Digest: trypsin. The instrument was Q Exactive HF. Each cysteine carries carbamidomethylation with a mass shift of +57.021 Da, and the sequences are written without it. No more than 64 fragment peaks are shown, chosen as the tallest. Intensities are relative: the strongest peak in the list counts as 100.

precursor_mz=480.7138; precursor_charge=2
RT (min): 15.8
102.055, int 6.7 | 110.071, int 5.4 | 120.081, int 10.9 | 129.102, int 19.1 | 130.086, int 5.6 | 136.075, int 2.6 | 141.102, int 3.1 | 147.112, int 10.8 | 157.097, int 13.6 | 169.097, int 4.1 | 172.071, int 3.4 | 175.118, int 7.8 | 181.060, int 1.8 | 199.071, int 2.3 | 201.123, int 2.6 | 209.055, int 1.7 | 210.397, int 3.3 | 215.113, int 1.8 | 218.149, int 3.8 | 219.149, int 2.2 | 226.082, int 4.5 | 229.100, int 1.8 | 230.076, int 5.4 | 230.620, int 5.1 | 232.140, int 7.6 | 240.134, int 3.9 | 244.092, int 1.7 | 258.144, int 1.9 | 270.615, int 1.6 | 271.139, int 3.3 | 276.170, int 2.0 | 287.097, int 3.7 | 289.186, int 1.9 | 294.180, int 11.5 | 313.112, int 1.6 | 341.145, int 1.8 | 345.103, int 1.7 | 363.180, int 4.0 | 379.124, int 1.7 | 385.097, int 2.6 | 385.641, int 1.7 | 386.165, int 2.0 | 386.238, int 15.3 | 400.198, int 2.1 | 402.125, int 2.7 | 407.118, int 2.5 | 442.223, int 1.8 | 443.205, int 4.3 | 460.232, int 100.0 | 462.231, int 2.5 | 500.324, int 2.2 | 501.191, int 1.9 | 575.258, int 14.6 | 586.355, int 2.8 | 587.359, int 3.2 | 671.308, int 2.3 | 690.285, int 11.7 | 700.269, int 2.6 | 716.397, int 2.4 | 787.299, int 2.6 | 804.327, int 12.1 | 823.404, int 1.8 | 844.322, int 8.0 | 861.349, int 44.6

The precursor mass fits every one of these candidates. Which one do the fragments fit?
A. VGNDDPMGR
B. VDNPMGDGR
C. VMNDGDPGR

Option A: VGNDDPMGR. Compare the matched b and y ions: 13 for A, 3 for B and 3 for C.

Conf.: almost certain
Fragment assignments: 129.102 (a2), 157.097 (b2), 172.071 (int. GN), 175.118 (y1), 215.113 (y2-NH3), 229.100 (int. PM), 230.076 (int. ND), 230.620 (y4^2), 232.140 (y2), 271.139 (b3), 287.097 (int. GND), 345.103 (int. NDD), 363.180 (y3), 386.165 (b4), 402.125 (int. GNDD), 442.223 (y4-H2O), 443.205 (y4-NH3), 460.232 (y4), 501.191 (b5), 575.258 (y5), 690.285 (y6), 787.299 (y7-NH3), 804.327 (y7), 844.322 (y8-NH3), 861.349 (y8)